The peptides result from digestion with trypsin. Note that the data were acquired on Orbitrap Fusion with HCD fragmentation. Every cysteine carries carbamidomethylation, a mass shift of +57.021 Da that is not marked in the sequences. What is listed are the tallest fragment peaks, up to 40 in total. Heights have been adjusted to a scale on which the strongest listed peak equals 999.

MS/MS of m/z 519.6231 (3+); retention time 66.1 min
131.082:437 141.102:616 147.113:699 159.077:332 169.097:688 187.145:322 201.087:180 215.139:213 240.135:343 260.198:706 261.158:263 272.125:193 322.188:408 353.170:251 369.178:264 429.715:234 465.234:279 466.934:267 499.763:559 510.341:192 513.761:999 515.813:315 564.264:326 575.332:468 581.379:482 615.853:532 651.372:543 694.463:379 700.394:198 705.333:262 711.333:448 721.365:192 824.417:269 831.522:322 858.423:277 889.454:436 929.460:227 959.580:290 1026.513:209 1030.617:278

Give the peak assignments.
- y1 +K, 147.113
- y2 +I, 260.198
- y3++ +I, 187.145
- y4 +H, 510.341
- y5 +A, 581.379
- y6 +I, 694.463
- y7 +H, 831.522
- y9 +GA, 959.580
- y10 +A, 1030.617
- y10++, 515.813
- y12++ +AE, 615.853
- y13++ +A, 651.372
- y14+++ +P, 466.934
- b2 +GT, 159.077
- a2, 131.082
- int. PAA, 240.135
- int. AAE, 272.125
- int. AHI, 322.188
- int. PAAE, 369.178

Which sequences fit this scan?
#1 GTPAAEAGAHIAHIIK (prob. 0.99)